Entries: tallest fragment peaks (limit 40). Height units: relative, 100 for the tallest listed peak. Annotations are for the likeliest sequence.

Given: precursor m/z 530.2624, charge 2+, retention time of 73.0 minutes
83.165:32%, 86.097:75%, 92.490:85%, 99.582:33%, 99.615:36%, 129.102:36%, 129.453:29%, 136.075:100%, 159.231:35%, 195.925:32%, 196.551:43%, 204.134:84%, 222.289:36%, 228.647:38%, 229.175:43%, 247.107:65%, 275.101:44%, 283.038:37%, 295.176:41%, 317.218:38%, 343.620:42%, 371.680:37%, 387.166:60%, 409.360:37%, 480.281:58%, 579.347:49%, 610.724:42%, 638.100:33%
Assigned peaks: 204.13: y2, 317.22: y3, 480.28: y4, 579.35: y5, 129.10: y1-H2O, 275.10: b2-H2O, 86.10: imm. L/I, 136.08: imm. Y
Peptide call: EYGMVYLGK (firm)
PTMs: none
Elemental formula: C49H74N10O14S
Theoretical neutral mass: 1058.5107 Da
Intensity explained: 37%
Bond coverage: 4 of 8
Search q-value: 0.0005
Source protein: Staphylococcal nuclease domain-containing protein (SND1, A0A671Z3A8)
Species: Sparus aurata
Precursor neutral mass: 1058.510 Da
Residues whose order the peaks leave open: E1-M4, G8-K9

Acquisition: The sample material stems from Sparus aurata. Proteins were proteolysed with trypsin. What were the spectra measured on? Q Exactive.